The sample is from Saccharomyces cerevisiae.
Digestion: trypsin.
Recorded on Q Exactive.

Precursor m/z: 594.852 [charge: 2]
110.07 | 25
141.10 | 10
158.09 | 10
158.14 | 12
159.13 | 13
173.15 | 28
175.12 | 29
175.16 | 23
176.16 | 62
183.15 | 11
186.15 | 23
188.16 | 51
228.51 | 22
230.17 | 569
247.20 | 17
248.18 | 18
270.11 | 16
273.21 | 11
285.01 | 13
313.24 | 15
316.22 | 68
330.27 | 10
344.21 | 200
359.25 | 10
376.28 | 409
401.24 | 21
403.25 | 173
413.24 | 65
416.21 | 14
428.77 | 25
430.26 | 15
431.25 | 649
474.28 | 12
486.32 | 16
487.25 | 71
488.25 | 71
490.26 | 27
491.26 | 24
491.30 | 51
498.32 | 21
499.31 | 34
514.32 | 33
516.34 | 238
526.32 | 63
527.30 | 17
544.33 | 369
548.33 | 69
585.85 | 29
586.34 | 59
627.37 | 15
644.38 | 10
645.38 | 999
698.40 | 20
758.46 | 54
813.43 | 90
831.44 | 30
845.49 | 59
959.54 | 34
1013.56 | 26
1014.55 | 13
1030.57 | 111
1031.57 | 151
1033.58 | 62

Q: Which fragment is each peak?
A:
- intact tag, 230.17
- internal PGD, 270.11
- a1, 316.22
- b1, 344.21
- y1-NH3, 359.25
- y1, 376.28
- a2, 403.25
- b2-H2O, 413.24
- b2, 431.25
- y2-NH3, 474.28
- y2, 491.30
- a3, 516.34
- b3-H2O, 526.32
- b3-NH3, 527.30
- b3, 544.33
- y3, 548.33
- parent-H2O^2, 585.85
- parent-NH3^2, 586.34
- y4-H2O, 627.37
- y4, 645.38
- b5, 698.40
- y5, 758.46
- b6, 813.43
- y6, 845.49

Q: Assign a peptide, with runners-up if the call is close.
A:
* [+229.1629]-NSIPGDK[+229.1629] (prob. 0.99)

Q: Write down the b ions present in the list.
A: b1, b2, b3, b5 and b6.

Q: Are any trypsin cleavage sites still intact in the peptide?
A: No site was missed.

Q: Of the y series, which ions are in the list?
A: y1, y2, y3, y4, y5 and y6.